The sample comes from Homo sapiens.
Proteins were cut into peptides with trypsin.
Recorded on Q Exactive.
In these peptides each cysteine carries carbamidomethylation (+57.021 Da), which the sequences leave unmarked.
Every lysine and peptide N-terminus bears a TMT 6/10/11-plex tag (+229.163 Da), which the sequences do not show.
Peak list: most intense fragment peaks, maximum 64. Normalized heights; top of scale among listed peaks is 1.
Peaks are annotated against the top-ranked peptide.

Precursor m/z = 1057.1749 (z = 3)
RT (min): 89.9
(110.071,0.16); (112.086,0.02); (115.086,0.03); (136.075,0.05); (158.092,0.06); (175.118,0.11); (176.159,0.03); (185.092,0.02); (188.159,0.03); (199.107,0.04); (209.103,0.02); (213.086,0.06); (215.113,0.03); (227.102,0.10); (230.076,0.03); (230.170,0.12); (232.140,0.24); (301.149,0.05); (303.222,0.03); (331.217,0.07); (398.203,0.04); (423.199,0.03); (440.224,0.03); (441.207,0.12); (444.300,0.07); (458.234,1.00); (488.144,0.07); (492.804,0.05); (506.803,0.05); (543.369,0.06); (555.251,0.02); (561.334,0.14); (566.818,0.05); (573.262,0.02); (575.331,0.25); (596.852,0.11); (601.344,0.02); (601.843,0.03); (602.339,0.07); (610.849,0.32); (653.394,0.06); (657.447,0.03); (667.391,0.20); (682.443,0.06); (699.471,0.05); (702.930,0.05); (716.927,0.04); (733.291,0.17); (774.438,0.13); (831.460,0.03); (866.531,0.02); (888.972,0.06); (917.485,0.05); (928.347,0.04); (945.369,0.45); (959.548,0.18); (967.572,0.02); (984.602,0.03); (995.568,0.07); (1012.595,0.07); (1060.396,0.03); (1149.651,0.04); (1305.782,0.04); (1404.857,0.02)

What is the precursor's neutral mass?
3168.503 Da, i.e. (m/z − 1.00728) × 3.

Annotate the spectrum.
m/z 458.234: y4
m/z 945.369: y8
m/z 610.849: b9(2+)
m/z 575.331: b8(2+)
m/z 232.140: y2
m/z 667.391: b10(2+)
m/z 733.291: y6
m/z 110.071: Imm-H
m/z 774.438: b12(2+)
m/z 441.207: y4-NH3
m/z 230.170: cleaved tag
m/z 175.118: y1
m/z 227.102: PE internal
m/z 331.217: b1
m/z 602.339: b9-NH3(2+)
m/z 995.568: b7-NH3
m/z 444.300: b2
m/z 488.144: DPDC internal
m/z 1012.595: b7
m/z 888.972: b14(2+)
m/z 213.086: DP internal
m/z 158.092: y1-NH3
m/z 543.369: b3
m/z 682.443: b4-NH3
m/z 136.075: Imm-Y
m/z 917.485: b15(2+)
m/z 506.803: b7(2+)
m/z 566.818: b8-NH3(2+)
m/z 699.471: b4
m/z 716.927: b11(2+)
m/z 928.347: y8-NH3
m/z 1149.651: b8
m/z 199.107: PE-CO internal
m/z 230.076: DN internal
m/z 440.224: y4-H2O
m/z 303.222: a1
m/z 215.113: y2-NH3
m/z 1060.396: y9
m/z 601.843: b9-H2O(2+)
m/z 831.460: b13(2+)
m/z 984.602: a7
m/z 112.086: Imm-R-NH3
m/z 185.092: PS internal
m/z 573.262: y5
m/z 555.251: y5-H2O
m/z 209.103: HA internal
m/z 866.531: b6-NH3

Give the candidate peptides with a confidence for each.
- TLVRPSEHALVDNDGLYDPDCDPEGR | 99%

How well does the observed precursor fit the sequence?
Theory gives m/z 1057.1734; the error is then +1.4 ppm.

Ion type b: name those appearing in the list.
b1, b2, b3, b4, b7, b8, b9, b10, b11, b12, b13, b14 and b15.